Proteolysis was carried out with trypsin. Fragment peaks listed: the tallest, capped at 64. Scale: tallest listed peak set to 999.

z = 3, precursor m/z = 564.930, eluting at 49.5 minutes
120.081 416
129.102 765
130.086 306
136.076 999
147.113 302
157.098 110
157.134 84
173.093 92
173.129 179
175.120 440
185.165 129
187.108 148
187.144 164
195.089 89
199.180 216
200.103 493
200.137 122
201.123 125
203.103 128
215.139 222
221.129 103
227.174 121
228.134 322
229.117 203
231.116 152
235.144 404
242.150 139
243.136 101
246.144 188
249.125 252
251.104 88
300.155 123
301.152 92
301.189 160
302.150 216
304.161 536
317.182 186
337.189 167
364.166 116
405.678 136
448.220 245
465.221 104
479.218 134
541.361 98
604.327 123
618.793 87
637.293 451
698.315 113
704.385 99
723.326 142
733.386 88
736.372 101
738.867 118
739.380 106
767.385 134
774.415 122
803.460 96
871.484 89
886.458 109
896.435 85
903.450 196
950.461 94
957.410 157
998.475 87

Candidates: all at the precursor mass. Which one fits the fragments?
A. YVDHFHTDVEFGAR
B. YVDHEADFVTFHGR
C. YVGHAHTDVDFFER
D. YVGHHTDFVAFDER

Answer: D
Matching b and y ions: 1 for A, 1 for B, 4 for C and 10 for D.

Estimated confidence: secure
Explained peaks: 120.081 -> imm. F; 136.076 -> imm. Y; 175.120 -> y1; 229.117 -> b4(2+); 235.144 -> a2; 302.150 -> b3-18; 304.161 -> y2; 405.678 -> b7(2+); 479.218 -> b8(2+); 618.793 -> y10(2+); 637.293 -> y5; 736.372 -> y6; 957.410 -> b8; 998.475 -> y8